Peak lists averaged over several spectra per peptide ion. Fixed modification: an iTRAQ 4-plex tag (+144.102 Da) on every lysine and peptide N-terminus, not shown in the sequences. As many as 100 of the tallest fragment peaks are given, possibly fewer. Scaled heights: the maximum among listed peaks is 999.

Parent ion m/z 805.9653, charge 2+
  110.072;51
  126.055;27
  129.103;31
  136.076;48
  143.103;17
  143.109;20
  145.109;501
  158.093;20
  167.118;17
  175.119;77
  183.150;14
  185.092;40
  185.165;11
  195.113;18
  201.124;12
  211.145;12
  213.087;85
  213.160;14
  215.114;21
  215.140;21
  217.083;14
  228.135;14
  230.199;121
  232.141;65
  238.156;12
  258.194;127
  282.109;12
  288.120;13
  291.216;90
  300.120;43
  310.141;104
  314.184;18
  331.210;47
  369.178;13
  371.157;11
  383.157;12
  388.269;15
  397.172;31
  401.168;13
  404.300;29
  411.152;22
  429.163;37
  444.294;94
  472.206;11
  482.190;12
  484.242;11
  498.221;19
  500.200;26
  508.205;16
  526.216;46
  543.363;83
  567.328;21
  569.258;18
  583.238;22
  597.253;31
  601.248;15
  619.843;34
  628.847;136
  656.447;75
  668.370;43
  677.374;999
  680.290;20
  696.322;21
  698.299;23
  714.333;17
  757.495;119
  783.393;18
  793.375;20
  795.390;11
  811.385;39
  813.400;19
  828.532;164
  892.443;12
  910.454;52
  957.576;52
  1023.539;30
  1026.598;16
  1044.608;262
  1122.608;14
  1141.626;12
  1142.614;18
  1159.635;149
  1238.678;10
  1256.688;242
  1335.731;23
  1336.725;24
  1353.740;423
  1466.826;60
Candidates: {"IPPDSEATLVLVGR": 0.99}
Modified residues: only the fixed ones | Molecular formula: C69[13C]3H123N18[15N]O22 | Monoisotopic mass: 1609.9161 Da | Intensity explained: 83% | Order taken from the database: none
Marked peaks: 677.374: y13^2, 145.109: intact tag, 1353.740: y13, 1044.608: y10, 1256.688: y12, 828.532: y8, 1159.635: y11, 628.847: y12^2, 258.194: b1, 230.199: a1, 757.495: y7, 310.141: int PPD, 444.294: y4, 213.087: int PD, 543.363: y5, 175.119: y1, 656.447: y6, 232.141: y2, 957.576: y9, 331.210: y3, 526.216: int PPDSE, 300.120: int PDS, 668.370: y13-18^2, 185.092: int PD-28, 429.163: int PDSE, 619.843: y12-18^2, 597.253: int PPDSEA, 397.172: int PPDS, 500.200: int PDSEA, 1336.725: y13-17, 1335.731: y13-18, 567.328: b4, 215.140: int TL, 215.114: y2-17, 158.093: y1-17, 314.184: y3-17, 1142.614: y11-17, 195.113: int PP, 167.118: int PP-28, 1026.598: y10-18, 601.248: int PDSEAT, 213.160: int LV, 217.083: int SE, 288.120: int SEA, 282.109: int PDS-18, 1141.626: y11-18, 185.165: int LV-28, 1238.678: y12-18

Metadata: The sample derives from Plasmodium falciparum. Tandem mass spectra were obtained by HCD.